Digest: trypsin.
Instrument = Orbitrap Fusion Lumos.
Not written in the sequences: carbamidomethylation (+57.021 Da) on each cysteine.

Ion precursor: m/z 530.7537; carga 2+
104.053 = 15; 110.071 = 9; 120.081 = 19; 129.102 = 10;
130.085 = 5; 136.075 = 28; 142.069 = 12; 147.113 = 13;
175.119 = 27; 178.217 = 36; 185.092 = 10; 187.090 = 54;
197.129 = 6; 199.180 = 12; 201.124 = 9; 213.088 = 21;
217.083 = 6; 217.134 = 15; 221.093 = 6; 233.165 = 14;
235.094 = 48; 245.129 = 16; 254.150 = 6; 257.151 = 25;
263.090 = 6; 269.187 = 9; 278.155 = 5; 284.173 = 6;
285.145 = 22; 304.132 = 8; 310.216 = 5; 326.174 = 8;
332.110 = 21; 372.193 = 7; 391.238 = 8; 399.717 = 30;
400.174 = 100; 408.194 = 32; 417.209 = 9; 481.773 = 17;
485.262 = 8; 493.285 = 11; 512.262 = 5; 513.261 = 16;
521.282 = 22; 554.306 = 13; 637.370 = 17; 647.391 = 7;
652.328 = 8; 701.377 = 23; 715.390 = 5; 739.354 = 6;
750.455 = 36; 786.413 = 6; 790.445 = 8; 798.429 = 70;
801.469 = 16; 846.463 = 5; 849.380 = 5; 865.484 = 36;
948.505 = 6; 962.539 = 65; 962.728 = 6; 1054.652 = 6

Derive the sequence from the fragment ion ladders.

Neutral mass 1059.493 Da (precursor m/z 530.7537, 2+).

The y series is read from the C-terminus and starts from water plus a proton (19.018):
y1 147.113: +128.095 = K
y2 278.155: +131.042 = M
y3 391.238: +113.083 = L/I
y4 554.306: +163.068 = Y
y5 701.377: +147.071 = F
y6 798.429: +97.052 = P
Delta mass, final y ion to intact peptide (MH+): 262.07 = perhaps D + M(+15.99), or M + M (order unknown)

Sequence with mass gaps: <262.07>PFYLMK. Mass does not tell L from I, so L stands for either.

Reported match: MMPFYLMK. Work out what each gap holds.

262.07: MM, 262.081 by calculation
The whole peptide comes to 1059.496 Da, against 1059.493 measured.

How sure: 0.99
Fragment matches:
* 104.053 = Imm-M
* 120.081 = Imm-F
* 129.102 = y1-H2O
* 130.085 = y1-NH3
* 136.075 = Imm-Y
* 147.113 = y1
* 235.094 = a2
* 263.090 = b2
* 278.155 = y2
* 391.238 = y3
* 399.717 = y6++
* 408.194 = internal PFY
* 521.282 = internal PFYL
* 554.306 = y4
* 701.377 = y5
* 798.429 = y6